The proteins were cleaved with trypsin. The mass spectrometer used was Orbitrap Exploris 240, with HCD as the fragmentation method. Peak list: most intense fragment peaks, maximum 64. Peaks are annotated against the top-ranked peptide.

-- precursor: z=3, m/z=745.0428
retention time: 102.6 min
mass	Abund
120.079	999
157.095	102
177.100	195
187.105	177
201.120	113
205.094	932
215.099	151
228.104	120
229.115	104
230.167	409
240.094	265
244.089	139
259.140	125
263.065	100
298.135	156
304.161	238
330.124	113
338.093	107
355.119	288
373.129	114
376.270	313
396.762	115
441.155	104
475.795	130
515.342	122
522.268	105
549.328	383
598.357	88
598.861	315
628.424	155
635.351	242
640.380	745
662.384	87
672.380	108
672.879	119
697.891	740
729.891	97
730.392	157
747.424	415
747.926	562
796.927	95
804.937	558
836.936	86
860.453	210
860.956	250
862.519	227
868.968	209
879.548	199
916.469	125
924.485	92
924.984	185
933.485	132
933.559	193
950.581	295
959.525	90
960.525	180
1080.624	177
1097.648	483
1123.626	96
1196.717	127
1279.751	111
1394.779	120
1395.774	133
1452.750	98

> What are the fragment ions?
376.270 y1 +K(tmt), 396.762 y4^2+ +FIR, 879.548 y5 +S, 950.581 y6 +A, 475.795 y6^2+, 1097.648 y7 +F, 549.328 y7^2+, 1196.717 y8 +V, 598.861 y8^2+, 672.380 y9^2+ +M(ox), 729.891 y10^2+ +D, 836.936 y12^2+ +DV, 205.094 b2 +FG, 304.161 b3 +V, 515.342 y2-NH3, 628.424 y3-NH3, 862.519 y5-NH3, 933.559 y6-NH3, 1080.624 y7-NH3, 1279.751 y9-CH4SO, 640.380 y9-CH4SO^2+, 1394.779 y10-CH4SO, 697.891 y10-CH4SO^2+, 804.937 y12-CH4SO^2+, 177.100 a2, 157.095 GV internal, 187.105 DV-CO internal, 201.120 VE-CO internal, 215.099 DV internal, 229.115 VE internal, 244.089 QD internal, 263.065 DM(ox) internal, 330.124 DVD internal, 355.119 EQD-H2O internal, 373.129 EQD internal, 120.079 F immonium, 230.167 whole tag, 672.879 y9^2+ 13C, 730.392 y10^2+ 13C, 1395.774 y10-CH4SO 13C

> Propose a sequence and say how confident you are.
{"FGVEQDVDM(ox)VFASFIRK(tmt)": 0.99}

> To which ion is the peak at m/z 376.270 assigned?
The m/z 376.270 peak is y1, meaning the last residue (K), charge 1+.